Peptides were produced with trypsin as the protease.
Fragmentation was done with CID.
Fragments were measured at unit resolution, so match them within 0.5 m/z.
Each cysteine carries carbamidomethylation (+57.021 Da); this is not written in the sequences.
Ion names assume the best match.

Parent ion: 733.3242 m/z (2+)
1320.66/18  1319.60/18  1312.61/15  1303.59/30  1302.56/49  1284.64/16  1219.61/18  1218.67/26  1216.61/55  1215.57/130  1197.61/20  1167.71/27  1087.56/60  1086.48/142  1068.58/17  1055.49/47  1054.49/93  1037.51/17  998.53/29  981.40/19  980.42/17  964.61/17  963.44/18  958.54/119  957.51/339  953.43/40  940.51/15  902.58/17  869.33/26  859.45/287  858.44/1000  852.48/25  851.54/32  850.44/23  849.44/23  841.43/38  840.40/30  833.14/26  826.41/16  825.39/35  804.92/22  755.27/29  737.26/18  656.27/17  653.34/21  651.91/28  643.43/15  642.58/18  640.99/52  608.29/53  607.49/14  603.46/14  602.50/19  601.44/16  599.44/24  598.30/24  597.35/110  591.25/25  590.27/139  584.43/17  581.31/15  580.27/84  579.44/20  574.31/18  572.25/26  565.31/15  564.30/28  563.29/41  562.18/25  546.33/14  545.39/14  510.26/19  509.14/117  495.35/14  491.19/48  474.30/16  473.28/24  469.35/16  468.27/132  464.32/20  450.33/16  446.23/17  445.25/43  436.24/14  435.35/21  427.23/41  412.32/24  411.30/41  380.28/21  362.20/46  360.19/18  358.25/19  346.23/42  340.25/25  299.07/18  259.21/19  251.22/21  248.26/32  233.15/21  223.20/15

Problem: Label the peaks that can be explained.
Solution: 248.26 (y2); 411.30 (y3); 468.27 (y4); 597.35 (y5); 858.44 (y7); 957.51 (y8); 1086.48 (y9); 1215.57 (y10); 651.91 (y11++); 251.22 (b2); 380.28 (b3); 509.14 (b4); 608.29 (b5); 755.27 (b6); 869.33 (b7); 998.53 (b8); 1055.49 (b9); 1218.67 (b10); 840.40 (y7-H2O); 233.15 (b2-H2O); 362.20 (b3-H2O); 491.19 (b4-H2O); 590.27 (b5-H2O); 580.27 (a5 or y5-NH3); 469.35 (y4 13C); 510.26 (b4 13C); 598.30 (y5 13C); 859.45 (y7 13C); 958.54 (y8 13C); 1087.56 (y9 13C); 1216.61 (y10 13C); 1219.61 (b10 13C)

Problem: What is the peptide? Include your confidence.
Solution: YSEEVFNEGYTK [99%]